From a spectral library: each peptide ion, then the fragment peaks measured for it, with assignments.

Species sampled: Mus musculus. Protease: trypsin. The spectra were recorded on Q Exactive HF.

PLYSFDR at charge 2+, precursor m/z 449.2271
70.066;1000 imm(P)
72.081;49
74.061;18
84.081;53
86.097;135 imm(L/I)
110.072;31
112.087;17 imm(R-NH3)
115.087;21
120.081;42 imm(F)
129.102;22
136.076;103 imm(Y)
147.113;17
152.071;25
156.077;31
158.093;22 y1-NH3+
175.119;203 y1+
183.149;468 a2+
211.144;137 b2+
283.112;17
299.140;25
344.157;44 y5++
361.183;47
491.226;17
508.252;116
524.246;39 y4+
670.287;16 y5-NH3+
671.312;25
686.300;17
687.310;352 y5+
741.325;30
800.393;159 y6+
Conf.: 95%